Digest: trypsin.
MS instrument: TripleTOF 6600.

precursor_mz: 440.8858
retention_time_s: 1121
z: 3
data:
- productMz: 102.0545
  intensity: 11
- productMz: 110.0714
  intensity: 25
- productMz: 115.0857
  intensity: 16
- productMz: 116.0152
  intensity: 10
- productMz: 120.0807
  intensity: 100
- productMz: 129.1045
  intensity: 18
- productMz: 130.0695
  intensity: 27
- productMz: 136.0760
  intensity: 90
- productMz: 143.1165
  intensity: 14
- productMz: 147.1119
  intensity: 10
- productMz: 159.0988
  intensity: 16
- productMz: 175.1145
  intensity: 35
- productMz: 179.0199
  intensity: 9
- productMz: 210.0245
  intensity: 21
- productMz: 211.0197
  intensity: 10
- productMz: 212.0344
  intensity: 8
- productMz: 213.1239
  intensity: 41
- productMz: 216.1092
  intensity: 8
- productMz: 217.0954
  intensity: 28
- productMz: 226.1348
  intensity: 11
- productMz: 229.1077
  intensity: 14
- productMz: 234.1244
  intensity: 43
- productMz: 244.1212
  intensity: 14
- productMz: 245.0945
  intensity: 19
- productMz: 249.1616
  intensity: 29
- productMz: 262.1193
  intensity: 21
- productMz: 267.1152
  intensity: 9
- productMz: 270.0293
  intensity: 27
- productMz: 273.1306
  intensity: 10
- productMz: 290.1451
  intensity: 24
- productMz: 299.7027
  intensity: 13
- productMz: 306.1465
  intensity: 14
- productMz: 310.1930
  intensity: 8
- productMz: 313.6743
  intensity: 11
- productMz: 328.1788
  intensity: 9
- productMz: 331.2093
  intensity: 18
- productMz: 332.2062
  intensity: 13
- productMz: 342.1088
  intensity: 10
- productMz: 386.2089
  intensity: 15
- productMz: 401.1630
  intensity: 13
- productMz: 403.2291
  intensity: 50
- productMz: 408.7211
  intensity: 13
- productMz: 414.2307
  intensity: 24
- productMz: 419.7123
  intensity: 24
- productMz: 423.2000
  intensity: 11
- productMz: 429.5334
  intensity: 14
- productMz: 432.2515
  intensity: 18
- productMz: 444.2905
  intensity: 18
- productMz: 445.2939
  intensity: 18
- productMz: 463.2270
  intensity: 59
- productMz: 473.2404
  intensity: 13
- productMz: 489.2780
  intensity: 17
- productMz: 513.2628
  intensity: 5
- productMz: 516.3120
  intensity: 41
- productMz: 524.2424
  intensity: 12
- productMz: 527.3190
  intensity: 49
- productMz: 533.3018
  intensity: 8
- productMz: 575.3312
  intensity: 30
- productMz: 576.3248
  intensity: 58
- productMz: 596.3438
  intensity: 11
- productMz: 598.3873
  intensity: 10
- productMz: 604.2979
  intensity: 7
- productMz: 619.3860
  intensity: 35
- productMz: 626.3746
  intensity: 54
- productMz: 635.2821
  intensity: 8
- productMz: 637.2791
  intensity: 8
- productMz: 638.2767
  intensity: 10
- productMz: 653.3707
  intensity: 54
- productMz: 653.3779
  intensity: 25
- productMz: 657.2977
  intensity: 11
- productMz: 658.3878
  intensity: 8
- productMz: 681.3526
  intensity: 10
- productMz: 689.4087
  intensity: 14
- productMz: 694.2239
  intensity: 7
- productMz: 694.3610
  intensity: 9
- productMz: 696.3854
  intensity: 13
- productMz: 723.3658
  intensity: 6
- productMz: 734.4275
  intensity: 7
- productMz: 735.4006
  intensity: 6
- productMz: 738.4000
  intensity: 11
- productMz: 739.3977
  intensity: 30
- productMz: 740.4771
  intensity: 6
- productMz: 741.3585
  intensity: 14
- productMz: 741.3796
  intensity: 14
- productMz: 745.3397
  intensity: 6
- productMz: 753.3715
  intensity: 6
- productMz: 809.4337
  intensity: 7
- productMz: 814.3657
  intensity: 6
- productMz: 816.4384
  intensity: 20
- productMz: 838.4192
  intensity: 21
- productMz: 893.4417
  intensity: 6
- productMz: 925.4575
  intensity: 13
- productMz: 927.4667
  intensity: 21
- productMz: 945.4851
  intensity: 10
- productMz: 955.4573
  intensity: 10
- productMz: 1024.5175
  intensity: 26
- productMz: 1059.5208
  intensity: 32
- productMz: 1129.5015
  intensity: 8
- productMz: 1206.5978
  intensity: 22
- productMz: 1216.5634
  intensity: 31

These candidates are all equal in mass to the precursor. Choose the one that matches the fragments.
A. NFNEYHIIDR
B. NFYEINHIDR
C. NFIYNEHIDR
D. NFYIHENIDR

Option: A; peptide: NFNEYHIIDR.

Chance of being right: 90%
Marked peaks:
- E immonium, 102.0545
- H immonium, 110.0714
- F immonium, 120.0807
- Y immonium, 136.0760
- a2, 234.1244
- b2-NH3, 245.0945
- b2, 262.1193
- y2, 290.1451
- y3-NH3, 386.2089
- y3, 403.2291
- y6++, 408.7211
- y7++, 473.2404
- y4, 516.3120
- y5, 653.3707
- y6, 816.4384
- y7-H2O, 927.4667
- y7, 945.4851
- y8, 1059.5208
- b9-NH3, 1129.5015
- y9, 1206.5978
Probably co-isolated: GLKDIVIVSPDHGGVTR, 4+, precursor 441.50. Ions: b4 414.2307, y5 489.2780, b5 527.3190, y7 741.3585, y8 838.4192, y10 1024.5175